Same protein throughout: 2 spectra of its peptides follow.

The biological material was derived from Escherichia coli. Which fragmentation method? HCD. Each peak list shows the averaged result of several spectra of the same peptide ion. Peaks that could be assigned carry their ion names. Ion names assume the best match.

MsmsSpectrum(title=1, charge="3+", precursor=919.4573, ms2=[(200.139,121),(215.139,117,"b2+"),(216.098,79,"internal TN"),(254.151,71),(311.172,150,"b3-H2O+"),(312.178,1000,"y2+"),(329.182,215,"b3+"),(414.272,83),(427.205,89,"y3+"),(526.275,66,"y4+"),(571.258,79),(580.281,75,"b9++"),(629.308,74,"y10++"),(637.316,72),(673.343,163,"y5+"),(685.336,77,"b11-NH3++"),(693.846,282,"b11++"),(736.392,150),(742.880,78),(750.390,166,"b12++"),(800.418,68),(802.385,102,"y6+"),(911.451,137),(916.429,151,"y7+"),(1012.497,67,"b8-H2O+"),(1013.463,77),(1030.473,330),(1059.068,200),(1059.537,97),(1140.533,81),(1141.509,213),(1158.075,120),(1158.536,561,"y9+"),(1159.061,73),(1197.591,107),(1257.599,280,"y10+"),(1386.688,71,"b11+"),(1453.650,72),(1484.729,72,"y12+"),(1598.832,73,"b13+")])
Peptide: ITNIC(+57.02)YKHELNIVQNNEFVDHR (99%)

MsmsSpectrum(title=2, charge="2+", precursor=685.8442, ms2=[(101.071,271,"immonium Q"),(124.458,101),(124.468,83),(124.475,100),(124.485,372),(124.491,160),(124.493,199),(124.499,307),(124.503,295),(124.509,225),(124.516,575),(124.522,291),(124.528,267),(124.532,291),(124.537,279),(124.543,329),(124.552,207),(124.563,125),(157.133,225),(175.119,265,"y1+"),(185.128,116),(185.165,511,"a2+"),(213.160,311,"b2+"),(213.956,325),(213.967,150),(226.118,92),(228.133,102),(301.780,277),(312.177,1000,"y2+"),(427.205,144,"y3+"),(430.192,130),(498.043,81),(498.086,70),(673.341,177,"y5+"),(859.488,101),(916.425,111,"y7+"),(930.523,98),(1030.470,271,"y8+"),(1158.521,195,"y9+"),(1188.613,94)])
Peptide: IVQNNEFVDHR (99%)

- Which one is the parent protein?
  Formyltetrahydrofolate deformylase (purU, P37051).

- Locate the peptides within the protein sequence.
  ITNICYKHELNIVQNNEFVDHR (23-44), IVQNNEFVDHR (34-44).

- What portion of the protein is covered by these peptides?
  22 of 280 residues (8%).